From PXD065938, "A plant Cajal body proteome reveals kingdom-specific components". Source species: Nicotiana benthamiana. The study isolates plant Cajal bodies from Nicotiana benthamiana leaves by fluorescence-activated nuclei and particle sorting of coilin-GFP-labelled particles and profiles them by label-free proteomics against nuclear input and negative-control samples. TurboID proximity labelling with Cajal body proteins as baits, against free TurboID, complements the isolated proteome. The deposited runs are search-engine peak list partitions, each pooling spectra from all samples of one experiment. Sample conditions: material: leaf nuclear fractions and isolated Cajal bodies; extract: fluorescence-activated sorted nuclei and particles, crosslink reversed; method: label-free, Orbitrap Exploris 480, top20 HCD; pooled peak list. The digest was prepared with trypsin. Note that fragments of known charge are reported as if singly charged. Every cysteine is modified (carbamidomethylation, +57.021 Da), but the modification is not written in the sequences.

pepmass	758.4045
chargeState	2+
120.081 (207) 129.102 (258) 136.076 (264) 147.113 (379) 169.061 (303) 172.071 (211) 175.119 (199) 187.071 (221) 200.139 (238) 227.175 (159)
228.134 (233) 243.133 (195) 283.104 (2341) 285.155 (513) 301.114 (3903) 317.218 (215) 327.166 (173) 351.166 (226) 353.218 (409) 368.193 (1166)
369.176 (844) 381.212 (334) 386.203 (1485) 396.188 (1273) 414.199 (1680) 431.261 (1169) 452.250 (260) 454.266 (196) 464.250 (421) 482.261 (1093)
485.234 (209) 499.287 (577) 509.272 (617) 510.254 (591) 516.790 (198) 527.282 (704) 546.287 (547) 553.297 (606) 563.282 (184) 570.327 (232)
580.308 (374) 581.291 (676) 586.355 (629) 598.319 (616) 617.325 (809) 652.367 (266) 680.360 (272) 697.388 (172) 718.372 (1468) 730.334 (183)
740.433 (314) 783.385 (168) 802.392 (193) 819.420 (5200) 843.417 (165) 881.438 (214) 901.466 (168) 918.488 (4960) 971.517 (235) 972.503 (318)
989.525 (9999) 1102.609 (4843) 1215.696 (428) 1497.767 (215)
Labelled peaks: 147.113: y1, 317.218: y3, 431.261: y4, 546.287: y5, 617.325: y6, 718.372: y7, 819.420: y8, 918.488: y9, 989.525: y10, 1102.609: y11, 1215.696: y12, 187.071: b2, 301.114: b3, 414.199: b4, 527.282: b5, 598.319: b6, 697.388: b7, 129.102: y1-H2O, 802.392: y8-NH3, 901.466: y9-NH3, 971.517: y10-H2O, 972.503: y10-NH3, 169.061: b2-H2O, 283.104: b3-H2O, 396.188: b4-H2O, 509.272: b5-H2O, 510.254: b5-NH3, 580.308: b6-H2O, 581.291: b6-NH3, 680.360: b7-NH3, 386.203: a4, 499.287: a5, 570.327: a6, 172.071: internal-GN, 200.139: internal-NL-CO, 227.175: internal-LL, 228.134: internal-NL, 285.155: internal-GNL
Best hit: EGNLLAVTTADNGIK
Reliability: 99%
Could also be: none
PTMs: none
Monoisotopic mass: 1514.7940 Da
Matched intensity: 84%
Cleavages seen: 12 of 14
Residues the ladder does not order: E1-G2, G13-I14